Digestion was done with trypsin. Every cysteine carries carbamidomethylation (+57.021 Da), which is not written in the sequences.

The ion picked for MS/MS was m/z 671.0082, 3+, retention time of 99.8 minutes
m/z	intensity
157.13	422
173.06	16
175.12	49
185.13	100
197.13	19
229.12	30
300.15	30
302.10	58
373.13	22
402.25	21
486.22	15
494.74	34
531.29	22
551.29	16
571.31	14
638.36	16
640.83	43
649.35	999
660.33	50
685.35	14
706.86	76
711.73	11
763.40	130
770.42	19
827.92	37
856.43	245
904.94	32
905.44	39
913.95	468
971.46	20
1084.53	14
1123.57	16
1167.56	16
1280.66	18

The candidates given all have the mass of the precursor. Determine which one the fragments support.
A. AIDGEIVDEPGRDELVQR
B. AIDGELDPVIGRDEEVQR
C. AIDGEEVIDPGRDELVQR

Answer: B, AIDGELDPVIGRDEEVQR. The matched b and y ions number 10 for A, 15 for B and 10 for C.

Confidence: near certain
Assigned peaks: a2 (157.13) | int. DG (173.06) | y1 (175.12) | b2 (185.13) | int. PV (197.13) | int. ID (229.12) | b3 (300.15) | int. DGE (302.10) | y3 (402.25) | b5 (486.22) | y8++ (494.74) | y4 (531.29) | y9++ (551.29) | int. PVIGRD (638.36) | y11-NH3++ (640.83) | y11++ (649.35) | y5 (660.33) | y12++ (706.86) | y13++ (763.40) | y14++ (827.92) | y15++ (856.43) | y16-H2O++ (904.94) | y16-NH3++ (905.44) | y16++ (913.95) | y8-NH3 (971.46) | y9-NH3 (1084.53) | y11-NH3 (1280.66)